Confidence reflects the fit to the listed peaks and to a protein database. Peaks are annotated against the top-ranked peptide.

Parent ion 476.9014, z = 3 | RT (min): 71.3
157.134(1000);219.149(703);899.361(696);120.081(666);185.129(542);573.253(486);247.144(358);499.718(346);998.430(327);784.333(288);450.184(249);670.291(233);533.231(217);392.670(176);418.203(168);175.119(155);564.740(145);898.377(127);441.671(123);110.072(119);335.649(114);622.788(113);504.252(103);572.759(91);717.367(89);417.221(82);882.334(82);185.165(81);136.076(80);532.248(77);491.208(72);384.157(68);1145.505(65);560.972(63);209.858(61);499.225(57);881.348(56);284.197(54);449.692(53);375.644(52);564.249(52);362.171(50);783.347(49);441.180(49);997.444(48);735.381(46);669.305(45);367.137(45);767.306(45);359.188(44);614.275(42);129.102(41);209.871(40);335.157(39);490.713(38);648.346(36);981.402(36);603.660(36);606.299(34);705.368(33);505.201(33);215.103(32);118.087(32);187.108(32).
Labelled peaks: 175.119 -> y1, 418.203 -> y3, 533.231 -> y4, 670.291 -> y5, 335.649 -> y5++, 784.333 -> y6, 392.670 -> y6++, 899.361 -> y7, 450.184 -> y7++, 998.430 -> y8, 499.718 -> y8++, 1145.505 -> y9, 573.253 -> y9++, 622.788 -> y10++, 185.129 -> b2, 284.197 -> b3, 767.306 -> y6-NH3, 384.157 -> y6-NH3++, 881.348 -> y7-H2O, 882.334 -> y7-NH3, 441.180 -> y7-H2O++, 441.671 -> y7-NH3++, 981.402 -> y8-NH3, 490.713 -> y8-H2O++, 491.208 -> y8-NH3++, 564.249 -> y9-H2O++, 564.740 -> y9-NH3++, 614.275 -> y10-NH3++, 157.134 -> a2, 187.108 -> int. VD-CO, 215.103 -> int. VD, 219.149 -> int. VF-CO, 247.144 -> int. VF, 362.171 -> int. FVD, 367.137 -> int. DNH, 110.072 -> Imm-H, 120.081 -> Imm-F
Sequence: ALVFVDNHDNQ[Deamidated]R
Assignment confidence: high
Other candidates: ALVFVDNHDN[Deamidated]QR, very low
Mods: deamidation on Q11
Molecular formula: C61H93N19O21
Calculated mass: 1427.6793 Da
Bonds covered: 9 of 11
Precursor neutral mass: 1427.682 Da
Order taken from the database: A1-L2, N10-Q11

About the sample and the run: The sample was obtained from Homo sapiens. Sample details: material: stimulated saliva; extract: LysC and trypsin digest; method: nano-LC C18 reversed phase, Q Exactive HF, top12 DDA HCD. The enzyme used for digestion was trypsin. Fragmentation: HCD.